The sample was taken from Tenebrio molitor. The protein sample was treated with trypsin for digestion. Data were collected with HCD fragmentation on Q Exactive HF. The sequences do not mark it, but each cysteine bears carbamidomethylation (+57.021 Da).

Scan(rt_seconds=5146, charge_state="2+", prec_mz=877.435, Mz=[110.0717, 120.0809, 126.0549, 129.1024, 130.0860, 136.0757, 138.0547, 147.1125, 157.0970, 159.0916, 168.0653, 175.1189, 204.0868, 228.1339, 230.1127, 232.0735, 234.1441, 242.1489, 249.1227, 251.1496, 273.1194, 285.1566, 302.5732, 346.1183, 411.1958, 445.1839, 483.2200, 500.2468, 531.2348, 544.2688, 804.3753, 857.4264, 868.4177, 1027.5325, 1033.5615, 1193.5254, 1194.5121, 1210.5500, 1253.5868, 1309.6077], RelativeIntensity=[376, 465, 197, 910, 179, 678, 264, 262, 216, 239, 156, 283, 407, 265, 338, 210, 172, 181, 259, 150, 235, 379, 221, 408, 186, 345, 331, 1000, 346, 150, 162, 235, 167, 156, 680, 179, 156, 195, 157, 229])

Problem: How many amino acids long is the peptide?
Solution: 15 residues.

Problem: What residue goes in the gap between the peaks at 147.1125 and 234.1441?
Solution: Gap 87.0316: serine (S), residue mass 87.0320.

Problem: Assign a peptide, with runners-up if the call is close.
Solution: [Carbamyl]-LQAQQDAVNLVCHSK
Confidence in the match: probable

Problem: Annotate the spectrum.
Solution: y1 (147.1125); y2 (234.1441); y4 (531.2348); y7 (857.4264); y9 (1027.5325); b1 (157.0970); b2 (285.1566); b14++ (804.3753); y1-NH3 (130.0860); y11-NH3 (1253.5868); a1 (129.1024); imm H (110.0717)

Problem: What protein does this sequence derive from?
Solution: 26S proteasome non-ATPase regulatory subunit 4 (GEV33_011546, A0A8J6HAT8), residues 20 to 34.

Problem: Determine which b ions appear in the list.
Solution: b1, b2 and b14.

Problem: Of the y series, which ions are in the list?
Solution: y1, y2, y4, y7 and y9.